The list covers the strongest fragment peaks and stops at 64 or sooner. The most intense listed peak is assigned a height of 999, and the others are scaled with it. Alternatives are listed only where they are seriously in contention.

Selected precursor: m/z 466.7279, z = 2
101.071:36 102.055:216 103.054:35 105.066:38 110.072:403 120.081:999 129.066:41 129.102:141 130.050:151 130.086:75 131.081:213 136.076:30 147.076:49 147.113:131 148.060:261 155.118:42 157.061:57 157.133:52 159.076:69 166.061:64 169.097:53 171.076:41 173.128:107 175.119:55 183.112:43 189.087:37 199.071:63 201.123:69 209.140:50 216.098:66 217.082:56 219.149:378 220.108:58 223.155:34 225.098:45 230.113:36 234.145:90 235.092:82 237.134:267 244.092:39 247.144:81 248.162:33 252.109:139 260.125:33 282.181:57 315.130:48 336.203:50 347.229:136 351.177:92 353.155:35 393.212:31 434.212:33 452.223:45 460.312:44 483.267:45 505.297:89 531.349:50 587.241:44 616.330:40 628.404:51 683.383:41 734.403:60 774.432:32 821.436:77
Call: FVVHNTSE
Certainty: leaning, 75%
Next best: none in contention
Peak annotations: 102.055 imm. E | 110.072 imm. H | 120.081 imm. F | 130.050 y1-H2O | 148.060 y1 | 171.076 internal TS-H2O | 189.087 internal TS | 209.140 internal VH-CO | 216.098 internal NT | 217.082 y2-H2O | 219.149 a2 | 235.092 y2 | 237.134 internal VH | 247.144 b2 | 252.109 internal HN | 336.203 internal VVH | 351.177 internal VHN | 353.155 internal HNT | 452.223 internal VHNT | 483.267 b4 | 587.241 y5

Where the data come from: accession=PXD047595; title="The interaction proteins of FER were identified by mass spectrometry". The sample comes from Arabidopsis thaliana. Recorded for this sample: genotype: FER-GFP transgenic; treatment: FER-GFP pull-down. Protein cleavage by trypsin. Precursors were fragmented using HCD; instrument: Q Exactive Plus.